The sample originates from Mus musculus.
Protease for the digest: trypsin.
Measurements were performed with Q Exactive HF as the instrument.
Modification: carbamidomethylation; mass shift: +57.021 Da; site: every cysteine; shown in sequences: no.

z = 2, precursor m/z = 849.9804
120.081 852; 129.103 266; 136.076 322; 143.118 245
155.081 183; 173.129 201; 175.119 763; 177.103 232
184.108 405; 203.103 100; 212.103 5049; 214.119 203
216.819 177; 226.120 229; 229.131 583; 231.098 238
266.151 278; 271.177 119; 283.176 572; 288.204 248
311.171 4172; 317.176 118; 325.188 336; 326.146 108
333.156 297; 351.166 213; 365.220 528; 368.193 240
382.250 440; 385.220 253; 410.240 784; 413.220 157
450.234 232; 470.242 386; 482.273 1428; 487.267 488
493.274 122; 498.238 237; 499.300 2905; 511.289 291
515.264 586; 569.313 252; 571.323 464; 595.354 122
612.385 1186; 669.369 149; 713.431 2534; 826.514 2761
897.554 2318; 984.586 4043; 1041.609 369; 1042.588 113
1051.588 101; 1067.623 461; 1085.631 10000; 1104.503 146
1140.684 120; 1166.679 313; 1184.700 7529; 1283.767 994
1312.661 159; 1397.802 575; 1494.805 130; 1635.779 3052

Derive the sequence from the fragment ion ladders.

From precursor m/z 849.9804 and charge 2+, the neutral mass comes to 1697.946 Da.

The y series is read from the C-terminus and starts from water plus a proton (19.018):
y1 175.119: +156.101 = R
y2 288.204: +113.085 = L/I
y4 499.300: +211.096 = possibly N + P (order not shown)
y5 612.385: +113.085 = L/I
y6 713.431: +101.046 = T
y7 826.514: +113.083 = L/I
y8 897.554: +71.040 = A
y9 984.586: +87.032 = S
y10 1085.631: +101.045 = T
y11 1184.700: +99.069 = V
y12 1283.767: +99.067 = V
y13 1397.802: +114.035 = N
Going from the last y ion to the whole peptide (MH+): 301.15 = a gap (residues unknown)

These steps get as far as [gap 301.15]NVVTSALTL[gap 211.096]LR, leaving the gaps open. L is written for L/I.

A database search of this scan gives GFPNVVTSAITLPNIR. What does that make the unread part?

- GFP: calculated 301.143, observed 301.15
- PN: calculated 211.096, observed 211.096
Peptide mass: 1697.946 Da (calculated).

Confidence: high, 99%
Peak identities: 120.081: imm(F), 175.119: y1, 177.103: a2, 184.108: internal-PN-CO, 212.103: internal-PN, 214.119: internal-NV, 271.177: y2-NH3, 288.204: y2, 311.171: internal-PNV, 325.188: internal-LPN, 385.220: y3-NH3, 410.240: internal-PNVV, 482.273: y4-NH3, 487.267: a5, 498.238: b5-NH3, 499.300: y4, 511.289: internal-PNVVT, 515.264: b5, 595.354: y5-NH3, 612.385: y5, 713.431: y6, 826.514: y7, 897.554: y8, 984.586: y9, 1067.623: y10-H2O, 1085.631: y10, 1184.700: y11, 1283.767: y12, 1397.802: y13